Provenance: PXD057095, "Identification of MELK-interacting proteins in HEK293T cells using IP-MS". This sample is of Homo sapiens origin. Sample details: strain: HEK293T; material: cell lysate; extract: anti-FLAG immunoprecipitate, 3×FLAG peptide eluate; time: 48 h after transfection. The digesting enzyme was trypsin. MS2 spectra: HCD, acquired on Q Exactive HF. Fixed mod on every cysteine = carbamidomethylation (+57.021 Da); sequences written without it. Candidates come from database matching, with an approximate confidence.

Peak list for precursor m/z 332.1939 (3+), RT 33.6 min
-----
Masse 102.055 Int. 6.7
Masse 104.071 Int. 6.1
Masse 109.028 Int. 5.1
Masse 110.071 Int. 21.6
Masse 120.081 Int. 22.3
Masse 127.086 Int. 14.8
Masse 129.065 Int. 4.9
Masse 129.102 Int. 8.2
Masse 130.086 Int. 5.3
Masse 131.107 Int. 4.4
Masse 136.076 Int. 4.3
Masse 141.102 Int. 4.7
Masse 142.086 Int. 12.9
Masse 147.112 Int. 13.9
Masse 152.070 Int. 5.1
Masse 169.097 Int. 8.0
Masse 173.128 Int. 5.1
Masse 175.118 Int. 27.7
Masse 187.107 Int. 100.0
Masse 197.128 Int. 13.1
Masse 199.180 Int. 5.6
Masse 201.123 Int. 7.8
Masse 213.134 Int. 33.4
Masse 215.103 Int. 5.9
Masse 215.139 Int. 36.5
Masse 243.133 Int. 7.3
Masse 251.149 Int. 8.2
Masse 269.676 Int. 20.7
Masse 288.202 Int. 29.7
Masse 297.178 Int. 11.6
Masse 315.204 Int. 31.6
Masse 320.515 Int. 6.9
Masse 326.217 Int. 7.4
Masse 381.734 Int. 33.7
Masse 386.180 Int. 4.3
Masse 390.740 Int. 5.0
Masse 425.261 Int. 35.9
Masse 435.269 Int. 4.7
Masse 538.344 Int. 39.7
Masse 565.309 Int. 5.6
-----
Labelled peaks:
E immonium: 102.055
H immonium: 110.071
y1+: 175.118
a2+: 187.107
y3++: 213.134
b2+: 215.103
internal EI-CO: 215.139
internal EI: 243.133
internal LH: 251.149
y4++: 269.676
y2+: 288.202
y5++: 326.217
y6-H2O++: 381.734
y6++: 390.740
y3+: 425.261
y4+: 538.344
Candidate peptides:
1. DVEILHLR | 0.99
Modifications: none
Precursor mass error: -0.9 ppm
Share of listed intensity explained: 66%
Bond coverage: 6 of 7
Protein: Cytospin-A (SPECC1L, Q69YQ0)
Position in protein: 196-203
Protein's organism: Homo sapiens
Precursor neutral mass: 993.560 Da
Order not shown by the fragments: D1-V2